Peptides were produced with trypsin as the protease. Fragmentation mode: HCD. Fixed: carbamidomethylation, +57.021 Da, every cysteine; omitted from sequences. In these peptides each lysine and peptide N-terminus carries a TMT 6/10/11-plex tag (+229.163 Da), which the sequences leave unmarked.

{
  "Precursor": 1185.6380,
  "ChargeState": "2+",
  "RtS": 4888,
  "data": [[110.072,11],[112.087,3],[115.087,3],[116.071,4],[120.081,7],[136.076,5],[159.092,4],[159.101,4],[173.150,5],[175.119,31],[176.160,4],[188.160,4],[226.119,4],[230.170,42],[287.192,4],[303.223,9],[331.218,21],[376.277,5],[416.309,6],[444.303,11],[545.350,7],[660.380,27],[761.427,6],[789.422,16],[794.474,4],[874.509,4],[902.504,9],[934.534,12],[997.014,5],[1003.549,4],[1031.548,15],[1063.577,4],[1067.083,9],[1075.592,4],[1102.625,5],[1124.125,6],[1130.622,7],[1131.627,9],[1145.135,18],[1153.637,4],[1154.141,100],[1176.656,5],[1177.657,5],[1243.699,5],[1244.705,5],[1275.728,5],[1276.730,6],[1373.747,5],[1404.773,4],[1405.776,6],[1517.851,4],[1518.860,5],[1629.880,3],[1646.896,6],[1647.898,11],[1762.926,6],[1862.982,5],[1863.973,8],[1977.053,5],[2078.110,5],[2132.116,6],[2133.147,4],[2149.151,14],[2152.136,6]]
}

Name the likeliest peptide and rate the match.
- TLTDELEVIEGM[+15.9949]KFDR | 99%

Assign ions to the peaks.
y1+ at 175.119; y4+ at 794.474; b1+ at 331.218; b2+ at 444.303; b3+ at 545.350; b4+ at 660.380; b5+ at 789.422; b6+ at 902.504; b7+ at 1031.548; b8+ at 1130.622; b9+ at 1243.699; y6-CH4SO+ at 934.534; y7-CH4SO+ at 1063.577; y8-CH4SO+ at 1176.656; y9-CH4SO+ at 1275.728; y10-CH4SO+ at 1404.773; y11-CH4SO+ at 1517.851; y12-CH4SO+ at 1646.896; y14-CH4SO+ at 1862.982; a1+ at 303.223; a2+ at 416.309; a5+ at 761.427; a6+ at 874.509; a7+ at 1003.549; a8+ at 1102.625; precursor-CH4SO++ at 1153.637; R-NH3 immonium at 112.087; F immonium at 120.081; cleaved tag at 230.170; b8+ isotope at 1131.627; y8-CH4SO+ isotope at 1177.657; b9+ isotope at 1244.705; y9-CH4SO+ isotope at 1276.730; y10-CH4SO+ isotope at 1405.776; y11-CH4SO+ isotope at 1518.860; y12-CH4SO+ isotope at 1647.898; y14-CH4SO+ isotope at 1863.973

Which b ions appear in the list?
b1, b2, b3, b4, b5, b6, b7, b8 and b9.

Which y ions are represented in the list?
y1 and y4.

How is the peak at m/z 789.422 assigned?
Ion: b5+. m/z: 789.422. Corresponds to the first 5 residues (TLTDE), charge 1+.